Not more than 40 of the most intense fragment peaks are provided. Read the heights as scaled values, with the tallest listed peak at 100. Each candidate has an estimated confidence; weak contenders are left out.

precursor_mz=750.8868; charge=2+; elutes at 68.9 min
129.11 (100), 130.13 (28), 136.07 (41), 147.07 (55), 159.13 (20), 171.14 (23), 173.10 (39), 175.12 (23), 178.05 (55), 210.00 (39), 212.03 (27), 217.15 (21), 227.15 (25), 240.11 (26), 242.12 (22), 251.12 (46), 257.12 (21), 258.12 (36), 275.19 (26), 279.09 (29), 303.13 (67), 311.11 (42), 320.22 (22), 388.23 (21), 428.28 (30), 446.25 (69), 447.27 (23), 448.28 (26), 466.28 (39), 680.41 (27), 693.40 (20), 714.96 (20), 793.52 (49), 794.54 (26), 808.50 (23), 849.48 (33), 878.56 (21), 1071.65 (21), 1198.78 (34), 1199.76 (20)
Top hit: [+43.0058]-MKYWGVASFLQK 80% / anything else 20%
Observed mass: 1499.759 Da
Peak labels:
129.11 100 y1-H2O
130.13 28 n/a
136.07 41 imm Y
147.07 55 a1 or y1
159.13 20 imm W
171.14 23 n/a
173.10 39 n/a
175.12 23 b1
178.05 55 n/a
210.00 39 n/a
212.03 27 n/a
217.15 21 n/a
227.15 25 n/a
240.11 26 n/a
242.12 22 n/a
251.12 46 n/a
257.12 21 y2-H2O
258.12 36 y2-NH3
275.19 26 y2 or a2
279.09 29 n/a
303.13 67 b2
311.11 42 n/a
320.22 22 n/a
388.23 21 y3
428.28 30 n/a
446.25 69 n/a
447.27 23 n/a
448.28 26 b3-H2O
466.28 39 b3
680.41 27 n/a
693.40 20 y6
714.96 20 n/a
793.52 49 n/a
794.54 26 n/a
808.50 23 b6
849.48 33 y8
878.56 21 n/a
1071.65 21 n/a
1198.78 34 y10
1199.76 20 y10 M+1

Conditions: Proteolysis was carried out with trypsin. Note that fragmentation was by HCD. Fragments were measured at unit resolution, so match them within 0.5 m/z.